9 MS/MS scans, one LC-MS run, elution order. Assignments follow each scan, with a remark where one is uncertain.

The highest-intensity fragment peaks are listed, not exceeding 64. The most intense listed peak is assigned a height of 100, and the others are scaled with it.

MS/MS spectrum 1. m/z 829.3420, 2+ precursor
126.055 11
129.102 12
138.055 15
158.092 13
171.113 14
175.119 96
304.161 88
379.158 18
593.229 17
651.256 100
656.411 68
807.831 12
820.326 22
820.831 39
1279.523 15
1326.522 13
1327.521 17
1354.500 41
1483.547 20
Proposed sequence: IGADSTSAPNEC(cam)EER and a sodium ion in place of a proton (+21.982 Da), position not fixed by the fragments, weak, 40%
Interpreted peaks: 175.119 [y(1)] | 304.161 [y(2)] | 593.229 [y(4)] | 1279.523 [y(11)] | 171.113 [b(2)] | 379.158 [b(4)] | 1354.500 [b(13)] | 1483.547 [b(14)] | 158.092 [y(1)-17] | 1326.522 [a(13)] | 820.326 [prec-18(2+)] | 820.831 [prec-17(2+)] | 1327.521 [a(13) 13C]

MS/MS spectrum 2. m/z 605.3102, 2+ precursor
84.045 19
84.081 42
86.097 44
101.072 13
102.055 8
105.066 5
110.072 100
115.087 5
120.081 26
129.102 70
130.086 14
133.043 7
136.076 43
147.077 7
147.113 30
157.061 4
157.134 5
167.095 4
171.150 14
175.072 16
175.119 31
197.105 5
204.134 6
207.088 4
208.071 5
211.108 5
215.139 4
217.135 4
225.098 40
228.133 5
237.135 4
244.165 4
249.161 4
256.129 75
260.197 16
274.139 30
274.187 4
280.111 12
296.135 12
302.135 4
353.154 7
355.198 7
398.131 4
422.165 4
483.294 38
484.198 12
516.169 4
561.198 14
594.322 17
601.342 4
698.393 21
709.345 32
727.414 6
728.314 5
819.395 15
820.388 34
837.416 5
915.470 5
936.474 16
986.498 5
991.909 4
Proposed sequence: SSVVQN(deam)GNYIK, very strong, 99%
Interpreted peaks: 147.113 [y(1)] | 260.197 [y(2)] | 594.322 [y(5)] | 709.345 [y(6)] | 837.416 [y(7)] | 936.474 [y(8)] | 175.072 [b(2)] | 274.139 [b(3)] | 129.102 [y(1)-18] | 130.086 [y(1)-17] | 820.388 [y(7)-17] | 157.061 [b(2)-18] | 256.129 [b(3)-18] | 355.198 [b(4)-18] | 147.077 [a(2)] | 84.045 [imm. Q-17] | 84.081 [imm. K-17] | 86.097 [imm. L/I] | 101.072 [imm. Q] | 136.076 [imm. Y]

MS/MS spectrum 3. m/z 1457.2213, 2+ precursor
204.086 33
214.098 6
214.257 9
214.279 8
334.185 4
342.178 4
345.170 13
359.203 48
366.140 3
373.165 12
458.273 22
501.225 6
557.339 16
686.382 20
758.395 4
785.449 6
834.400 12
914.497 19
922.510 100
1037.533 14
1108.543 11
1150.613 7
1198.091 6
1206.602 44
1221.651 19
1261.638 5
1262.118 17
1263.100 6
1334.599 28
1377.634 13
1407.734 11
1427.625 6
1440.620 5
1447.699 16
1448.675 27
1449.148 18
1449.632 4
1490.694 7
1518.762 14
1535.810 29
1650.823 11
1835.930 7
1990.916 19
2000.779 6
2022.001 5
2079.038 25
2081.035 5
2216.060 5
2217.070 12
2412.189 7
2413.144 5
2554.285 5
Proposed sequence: WWQPVHGGEGKDQWALDHVEVVPSR picked at isotope +1, very strong, 99%
Interpreted peaks: 359.203 [y(3)] | 458.273 [y(4)] | 557.339 [y(5)] | 686.382 [y(6)] | 785.449 [y(7)] | 922.510 [y(8)] | 1037.533 [y(9)] | 1150.613 [y(10)] | 1221.651 [y(11)] | 1407.734 [y(12)] | 1535.810 [y(13)] | 1650.823 [y(14)] | 1835.930 [y(16)] | 2022.001 [y(18)] | 2079.038 [y(19)] | 2216.060 [y(20)] | 1108.543 [y(20)(2+)] | 2412.189 [y(22)] | 1206.602 [y(22)(2+)] | 373.165 [b(2)] | 501.225 [b(3)] | 834.400 [b(6)] | 1377.634 [b(12)] | 1990.916 [b(17)] | 342.178 [y(3)-17] | 1518.762 [y(13)-17] | 1198.091 [y(22)-17(2+)] | 1261.638 [y(23)-18(2+)] | 1262.118 [y(23)-17(2+)] | 345.170 [a(2)] | 1447.699 [prec-18(2+)] | 334.185 [internal PVH] | 2217.070 [y(20) 13C]

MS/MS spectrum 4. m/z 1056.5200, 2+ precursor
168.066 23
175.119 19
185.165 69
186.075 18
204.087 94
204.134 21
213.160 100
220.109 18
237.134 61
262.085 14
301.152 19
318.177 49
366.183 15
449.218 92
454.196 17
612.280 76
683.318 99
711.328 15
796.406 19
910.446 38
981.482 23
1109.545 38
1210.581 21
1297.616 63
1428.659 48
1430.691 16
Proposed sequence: LVLGNGEMSTQANIAYMNGK picked at isotope +1, strong, 95%
Interpreted peaks: 204.134 [y(2)] | 318.177 [y(3)] | 449.218 [y(4)] | 612.280 [y(5)] | 683.318 [y(6)] | 796.406 [y(7)] | 910.446 [y(8)] | 981.482 [y(9)] | 1109.545 [y(10)] | 1210.581 [y(11)] | 1297.616 [y(12)] | 1428.659 [y(13)] | 213.160 [b(2)] | 301.152 [y(3)-17] | 185.165 [a(2)]

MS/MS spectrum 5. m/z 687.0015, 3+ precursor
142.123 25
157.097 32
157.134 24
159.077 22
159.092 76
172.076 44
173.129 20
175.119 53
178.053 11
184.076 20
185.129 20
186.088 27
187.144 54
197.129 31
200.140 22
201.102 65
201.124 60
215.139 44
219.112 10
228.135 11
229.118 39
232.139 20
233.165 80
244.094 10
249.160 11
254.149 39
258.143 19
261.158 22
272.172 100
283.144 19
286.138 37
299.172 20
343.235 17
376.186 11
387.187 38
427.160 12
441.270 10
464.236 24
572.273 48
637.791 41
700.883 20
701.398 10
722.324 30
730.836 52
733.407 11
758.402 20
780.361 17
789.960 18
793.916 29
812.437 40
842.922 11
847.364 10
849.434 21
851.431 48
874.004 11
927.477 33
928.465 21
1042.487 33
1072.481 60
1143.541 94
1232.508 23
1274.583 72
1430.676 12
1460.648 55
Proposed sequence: ITGVEVWMTDDSSH(cam)LVGR, moderate, 70%
Interpreted peaks: 175.119 [y(1)] | 232.139 [y(2)] | 812.437 [y(7)] | 927.477 [y(8)] | 464.236 [y(8)(2+)] | 1042.487 [y(9)] | 1143.541 [y(10)] | 572.273 [y(10)(2+)] | 1274.583 [y(11)] | 637.791 [y(11)(2+)] | 1460.648 [y(12)] | 730.836 [y(12)(2+)] | 780.361 [y(13)(2+)] | 215.139 [b(2)] | 722.324 [y(12)-17(2+)] | 197.129 [b(2)-18] | 254.149 [b(3)-18] | 187.144 [a(2)] | 157.097 [internal GV] | 159.077 [internal TG] | 201.124 [internal VE-28] | 229.118 [internal VE] | 258.143 [internal TGV] | 286.138 [internal GVE] | 387.187 [internal TGVE] | 159.092 [imm. W]

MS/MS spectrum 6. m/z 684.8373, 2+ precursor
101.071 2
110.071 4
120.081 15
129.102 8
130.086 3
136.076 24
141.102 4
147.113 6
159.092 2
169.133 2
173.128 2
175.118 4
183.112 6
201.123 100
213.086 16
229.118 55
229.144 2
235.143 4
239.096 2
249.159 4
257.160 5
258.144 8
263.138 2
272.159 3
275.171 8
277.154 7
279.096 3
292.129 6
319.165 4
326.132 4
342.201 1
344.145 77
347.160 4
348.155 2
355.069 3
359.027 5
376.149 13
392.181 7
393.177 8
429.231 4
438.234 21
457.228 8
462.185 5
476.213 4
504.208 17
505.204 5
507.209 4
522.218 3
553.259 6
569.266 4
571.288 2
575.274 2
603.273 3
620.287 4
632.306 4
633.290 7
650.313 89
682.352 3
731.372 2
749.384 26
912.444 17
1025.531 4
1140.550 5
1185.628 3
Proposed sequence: DLDLYVPDYQK, moderate, 75%
Interpreted peaks: 147.113 [y(1)] | 275.171 [y(2)] | 438.234 [y(3)] | 553.259 [y(4)] | 650.313 [y(5)] | 749.384 [y(6)] | 912.444 [y(7)] | 1025.531 [y(8)] | 1140.550 [y(9)] | 229.118 [b(2)] | 344.145 [b(3)] | 457.228 [b(4)] | 620.287 [b(5)] | 129.102 [y(1)-18] | 130.086 [y(1)-17] | 257.160 [y(2)-18] | 258.144 [y(2)-17] | 632.306 [y(5)-18] | 633.290 [y(5)-17] | 731.372 [y(6)-18] | 326.132 [b(3)-18] | 201.123 [a(2)] | 429.231 [a(4)] | 213.086 [internal PD] | 235.143 [internal YV-28] | 249.159 [internal LY-28] | 263.138 [internal YV] | 277.154 [internal LY] | 279.096 [internal DY] | 292.129 [internal YQ] | 342.201 [internal LDL] | 376.149 [internal PDY] | 392.181 [internal DLY] | 504.208 [internal PDYQ] | 101.071 [imm. Q] | 136.076 [imm. Y]

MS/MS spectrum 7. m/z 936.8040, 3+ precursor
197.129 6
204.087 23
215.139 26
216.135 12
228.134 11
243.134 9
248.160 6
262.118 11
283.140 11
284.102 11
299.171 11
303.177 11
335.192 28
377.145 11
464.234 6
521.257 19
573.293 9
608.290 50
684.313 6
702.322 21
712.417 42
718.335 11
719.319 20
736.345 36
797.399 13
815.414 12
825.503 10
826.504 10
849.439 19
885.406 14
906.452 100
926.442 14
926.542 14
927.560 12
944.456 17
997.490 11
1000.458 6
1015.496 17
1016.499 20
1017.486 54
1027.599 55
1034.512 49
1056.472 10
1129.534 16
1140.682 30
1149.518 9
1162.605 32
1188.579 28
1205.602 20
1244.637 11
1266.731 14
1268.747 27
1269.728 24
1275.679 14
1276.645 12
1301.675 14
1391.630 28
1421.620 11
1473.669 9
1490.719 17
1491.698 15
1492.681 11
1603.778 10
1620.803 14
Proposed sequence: EISKEDLEANFDVIK(carb)QGIQSGESTK, strong, 90%
Interpreted peaks: 248.160 [y(2)] | 335.192 [y(3)] | 464.234 [y(4)] | 521.257 [y(5)] | 608.290 [y(6)] | 736.345 [y(7)] | 849.439 [y(8)] | 906.452 [y(9)] | 1034.512 [y(10)] | 1205.602 [y(11)] | 997.490 [y(18)(2+)] | 243.134 [b(2)] | 702.322 [b(6)] | 815.414 [b(7)] | 944.456 [b(8)] | 1015.496 [b(9)] | 1129.534 [b(10)] | 1391.630 [b(12)] | 1490.719 [b(13)] | 1603.778 [b(14)] | 718.335 [y(7)-18] | 719.319 [y(7)-17] | 1016.499 [y(10)-18] | 1017.486 [y(10)-17] | 1188.579 [y(11)-17] | 1301.675 [y(12)-17] | 684.313 [b(6)-18] | 797.399 [b(7)-18] | 926.442 [b(8)-18] | 1473.669 [b(13)-17] | 215.139 [a(2)] | 216.135 [internal SK] | 262.118 [internal NF] | 299.171 [internal QGI] | 377.145 [internal NFD]

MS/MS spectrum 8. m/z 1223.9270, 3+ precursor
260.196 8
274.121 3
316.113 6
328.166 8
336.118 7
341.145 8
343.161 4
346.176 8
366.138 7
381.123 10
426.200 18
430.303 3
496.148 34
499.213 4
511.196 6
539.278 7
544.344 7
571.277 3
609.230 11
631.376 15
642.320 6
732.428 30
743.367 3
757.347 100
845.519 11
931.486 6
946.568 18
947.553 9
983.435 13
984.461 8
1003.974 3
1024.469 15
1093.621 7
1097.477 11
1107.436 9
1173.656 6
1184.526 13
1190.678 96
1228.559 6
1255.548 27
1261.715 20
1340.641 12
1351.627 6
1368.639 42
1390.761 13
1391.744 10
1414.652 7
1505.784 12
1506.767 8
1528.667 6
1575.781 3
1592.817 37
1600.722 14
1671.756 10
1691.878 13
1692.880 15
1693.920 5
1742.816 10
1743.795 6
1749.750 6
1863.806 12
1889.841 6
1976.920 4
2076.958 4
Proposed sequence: AIDRDADPENSAIC(cam)GYDIVSDEAPFTITSNGIIK picked at isotope +2, very strong, 99%
Interpreted peaks: 260.196 [y(2)] | 430.303 [y(4)] | 544.344 [y(5)] | 631.376 [y(6)] | 732.428 [y(7)] | 845.519 [y(8)] | 946.568 [y(9)] | 1093.621 [y(10)] | 1190.678 [y(11)] | 1261.715 [y(12)] | 1390.761 [y(13)] | 1505.784 [y(14)] | 1592.817 [y(15)] | 1691.878 [y(16)] | 571.277 [b(5)] | 642.320 [b(6)] | 757.347 [b(7)] | 983.435 [b(9)] | 1097.477 [b(10)] | 1184.526 [b(11)] | 1255.548 [b(12)] | 1368.639 [b(13)] | 1528.667 [b(14)] | 1863.806 [b(17)] | 1173.656 [y(11)-17] | 1575.781 [y(15)-17] | 1351.627 [b(13)-17] | 1340.641 [a(13)] | 274.121 [internal IC(cam)] | 316.113 [internal DEA] | 328.166 [internal PFT-18] | 336.118 [internal GYD] | 341.145 [internal PEN] | 346.176 [internal PFT] | 381.123 [internal C(cam)GY] | 496.148 [internal C(cam)GYD] | 499.213 [internal PENSA] | 1692.880 [y(16) 13C]

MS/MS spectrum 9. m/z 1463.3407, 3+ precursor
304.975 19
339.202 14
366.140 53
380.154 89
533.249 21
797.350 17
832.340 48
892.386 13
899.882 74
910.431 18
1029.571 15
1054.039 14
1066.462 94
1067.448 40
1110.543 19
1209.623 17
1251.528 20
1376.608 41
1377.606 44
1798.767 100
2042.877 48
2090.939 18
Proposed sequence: KQDFYDISLVDGYNIQMSINPFPGTYEGQPHGNYYC(cam)R picked at isotope +1, moderate, 80%
Interpreted peaks: 832.340 [y(6)] | 1066.462 [y(8)] | 1251.528 [y(10)] | 1798.767 [y(15)] | 899.882 [y(15)(2+)] | 2042.877 [y(17)] | 797.350 [b(6)] | 910.431 [b(7)] | 1110.543 [b(9)] | 1209.623 [b(10)]

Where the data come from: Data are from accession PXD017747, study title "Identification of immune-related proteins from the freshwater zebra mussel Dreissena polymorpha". Organism of origin: Dreissena polymorpha. Proteolytic enzyme: trypsin. The instrument in this experiment was Q Exactive HF.